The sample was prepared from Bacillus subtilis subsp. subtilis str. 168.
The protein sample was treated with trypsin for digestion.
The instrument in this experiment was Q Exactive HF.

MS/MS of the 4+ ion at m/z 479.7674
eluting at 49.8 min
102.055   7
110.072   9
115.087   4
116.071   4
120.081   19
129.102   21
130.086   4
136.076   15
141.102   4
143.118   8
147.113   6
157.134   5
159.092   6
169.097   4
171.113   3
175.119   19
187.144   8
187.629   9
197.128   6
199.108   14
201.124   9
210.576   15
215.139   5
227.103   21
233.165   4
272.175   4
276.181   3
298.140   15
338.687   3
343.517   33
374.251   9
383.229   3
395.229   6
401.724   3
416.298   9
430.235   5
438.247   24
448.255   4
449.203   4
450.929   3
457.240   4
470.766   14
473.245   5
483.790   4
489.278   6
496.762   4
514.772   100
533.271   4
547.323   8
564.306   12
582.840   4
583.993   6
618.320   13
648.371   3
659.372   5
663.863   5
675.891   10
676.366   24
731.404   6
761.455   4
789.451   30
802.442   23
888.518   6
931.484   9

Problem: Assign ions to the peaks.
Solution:
175.12 → y1 +R
374.25 → y3 +AK
187.63 → y3++
489.28 → y4 +D
618.32 → y5 +E
731.40 → y6 +I
802.44 → y7 +A
401.72 → y7++
931.48 → y8 +E
514.77 → y9++ +P
343.52 → y9+++
564.31 → y10++ +V
448.26 → b4
547.32 → b5 +V
676.37 → b6 +E
338.69 → b6++
789.45 → b7 +I
395.23 → b7++
888.52 → b8 +V
648.37 → a6
761.46 → a7
197.13 → internal VP
199.11 → internal PE-CO
227.10 → internal PE
298.14 → internal PEA
449.20 → internal YGVE
102.06 → E immonium
136.08 → Y immonium

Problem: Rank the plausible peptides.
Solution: KVYGVEIVPEAIEDAKR
Match confidence: confident, 99%

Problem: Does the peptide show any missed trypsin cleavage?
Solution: The missed-cleavage count is 2, with no cut after K1 and K16.

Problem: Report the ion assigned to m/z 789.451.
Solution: At m/z 789.451 the ion is b7, which denotes the first 7 residues (KVYGVEI), charge 1+.

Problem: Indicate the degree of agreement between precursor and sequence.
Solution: We calculate m/z 479.7676, so the error is -0.5 ppm.

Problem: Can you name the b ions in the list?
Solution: b4, b5, b6, b7 and b8.